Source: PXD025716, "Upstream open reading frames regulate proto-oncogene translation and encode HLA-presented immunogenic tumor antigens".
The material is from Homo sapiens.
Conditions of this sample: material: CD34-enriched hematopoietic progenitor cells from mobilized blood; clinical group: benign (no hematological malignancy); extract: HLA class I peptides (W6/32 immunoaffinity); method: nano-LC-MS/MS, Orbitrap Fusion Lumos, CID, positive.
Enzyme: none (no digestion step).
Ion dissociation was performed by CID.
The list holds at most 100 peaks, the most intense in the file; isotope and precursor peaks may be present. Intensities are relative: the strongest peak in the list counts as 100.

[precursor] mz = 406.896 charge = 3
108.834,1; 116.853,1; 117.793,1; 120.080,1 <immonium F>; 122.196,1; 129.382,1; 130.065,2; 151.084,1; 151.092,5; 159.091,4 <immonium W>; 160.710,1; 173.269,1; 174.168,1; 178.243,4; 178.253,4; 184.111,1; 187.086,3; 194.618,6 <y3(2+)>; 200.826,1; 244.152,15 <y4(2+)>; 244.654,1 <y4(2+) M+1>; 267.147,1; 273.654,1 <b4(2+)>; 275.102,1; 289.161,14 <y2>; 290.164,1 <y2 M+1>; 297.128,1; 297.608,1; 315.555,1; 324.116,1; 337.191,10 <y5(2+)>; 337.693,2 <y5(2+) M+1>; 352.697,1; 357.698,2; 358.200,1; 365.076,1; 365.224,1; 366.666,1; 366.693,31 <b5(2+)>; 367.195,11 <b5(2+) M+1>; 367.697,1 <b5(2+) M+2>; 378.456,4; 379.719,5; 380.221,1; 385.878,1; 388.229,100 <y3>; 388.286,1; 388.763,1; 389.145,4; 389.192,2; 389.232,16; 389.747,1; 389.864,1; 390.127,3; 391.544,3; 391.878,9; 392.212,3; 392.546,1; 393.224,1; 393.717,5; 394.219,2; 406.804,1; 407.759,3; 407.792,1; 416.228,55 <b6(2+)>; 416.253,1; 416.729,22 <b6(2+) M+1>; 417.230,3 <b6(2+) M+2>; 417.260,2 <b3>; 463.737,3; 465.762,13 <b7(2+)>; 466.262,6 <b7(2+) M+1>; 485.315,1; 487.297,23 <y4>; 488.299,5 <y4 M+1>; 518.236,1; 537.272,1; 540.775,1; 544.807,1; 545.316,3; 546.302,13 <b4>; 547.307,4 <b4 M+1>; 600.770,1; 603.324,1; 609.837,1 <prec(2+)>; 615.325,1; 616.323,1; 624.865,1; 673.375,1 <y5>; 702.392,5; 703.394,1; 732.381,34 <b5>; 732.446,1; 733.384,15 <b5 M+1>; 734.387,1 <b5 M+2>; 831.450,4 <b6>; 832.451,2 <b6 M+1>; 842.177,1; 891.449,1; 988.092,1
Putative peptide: RLFEWVVNR
Confidence: firm
Close rivals: none
Calculated mass: 1217.6669 Da
Cleavages seen: 5 of 8
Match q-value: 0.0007
Residues whose order the peaks leave open: R1-F3, N8-R9